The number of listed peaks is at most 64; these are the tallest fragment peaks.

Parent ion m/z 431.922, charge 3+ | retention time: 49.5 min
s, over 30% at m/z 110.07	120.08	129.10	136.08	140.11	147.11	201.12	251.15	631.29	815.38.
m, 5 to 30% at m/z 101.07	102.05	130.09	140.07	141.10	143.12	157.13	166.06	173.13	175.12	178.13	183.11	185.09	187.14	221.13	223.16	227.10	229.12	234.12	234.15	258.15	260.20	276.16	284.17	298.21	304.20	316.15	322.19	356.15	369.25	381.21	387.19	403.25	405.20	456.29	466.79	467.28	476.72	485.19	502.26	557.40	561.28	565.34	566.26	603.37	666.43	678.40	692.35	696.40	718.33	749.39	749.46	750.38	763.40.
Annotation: y1 +K at 147.11, y2 +L at 260.20, y3^2 +L at 187.14, y4 +K[+56.0262] at 557.40, y1-H2O at 129.10, y1-NH3 at 130.09, y6-NH3^2 at 403.25, y7-NH3^2 at 467.28, a1 at 102.05, Imm-Q at 101.07, Imm-H at 110.07
Match: ETLQQHK[+56.0262]LLK - 40% / something else - 60%
Precursor neutral mass: 1292.744 Da

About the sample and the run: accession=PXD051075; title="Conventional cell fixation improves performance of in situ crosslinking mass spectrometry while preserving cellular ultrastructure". Species in the dataset: Escherichia coli and Homo sapiens. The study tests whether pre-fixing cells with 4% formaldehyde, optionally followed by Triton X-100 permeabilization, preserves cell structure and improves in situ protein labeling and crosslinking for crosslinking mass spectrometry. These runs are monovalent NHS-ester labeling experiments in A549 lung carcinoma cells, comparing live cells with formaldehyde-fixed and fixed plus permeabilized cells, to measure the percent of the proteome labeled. Conditions of this sample: strain: A549; material: cells; treatment: 4% formaldehyde fixation; dose: 1 mM labeling reagent; time: 30 min labeling; medium: Ham's F-12K with 10% FBS. The protease used was trypsin. Instrument: Orbitrap Eclipse; fragmentation: HCD.